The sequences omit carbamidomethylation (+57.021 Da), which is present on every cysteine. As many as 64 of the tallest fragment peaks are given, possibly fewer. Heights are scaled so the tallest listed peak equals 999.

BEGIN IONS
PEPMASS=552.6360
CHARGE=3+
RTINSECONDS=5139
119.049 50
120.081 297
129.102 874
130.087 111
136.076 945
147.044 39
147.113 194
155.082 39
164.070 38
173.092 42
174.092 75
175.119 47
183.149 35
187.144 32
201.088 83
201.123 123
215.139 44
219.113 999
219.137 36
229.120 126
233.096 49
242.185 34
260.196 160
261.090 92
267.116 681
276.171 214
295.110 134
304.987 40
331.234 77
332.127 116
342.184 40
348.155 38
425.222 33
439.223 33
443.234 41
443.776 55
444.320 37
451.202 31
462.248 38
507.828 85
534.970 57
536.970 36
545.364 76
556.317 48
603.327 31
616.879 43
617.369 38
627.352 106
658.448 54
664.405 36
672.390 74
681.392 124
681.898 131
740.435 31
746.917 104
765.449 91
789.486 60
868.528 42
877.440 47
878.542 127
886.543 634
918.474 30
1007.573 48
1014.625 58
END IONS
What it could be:
* YMEAFKPMLTLALK	near certain, 99%
Molecular formula: C78H126N16O19S2 | Calculated monoisotopic mass: 1654.8827 Da | Order not fixed by the main ion series: A4-F5
Assignments: 219.113 internal-AF; 136.076 immonium Y; 129.102 y1-H2O; 267.116 a2; 886.543 y8; 120.081 immonium F; 276.171 internal-FK; 147.113 y1; 260.196 y2; 295.110 b2; 681.898 y12^2+i; 681.392 y12^2; 332.127 internal-MEA; 130.087 y1-NH3; 627.352 internal-PMLTLA; 746.917 y13^2; 261.090 internal-ME; 507.828 y9^2; 201.088 internal-EA; 331.234 y3; 545.364 y5; 672.390 y12-H2O^2; 789.486 y7; 1014.625 y9; 443.776 y8^2; 658.448 y6; 233.096 internal-ME-CO; 556.317 internal-PMLTL; 215.139 internal-LT; 616.879 y11^2; 868.528 y8-H2O; 173.092 internal-EA-CO; 443.234 internal-PMLT; 342.184 internal-PML; 348.155 internal-EAF; 444.320 y4; 242.185 y2-H2O; 187.144 internal-LT-CO

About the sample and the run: The sample was digested using trypsin. MS instrument: Q Exactive HF-X | fragmentation: HCD.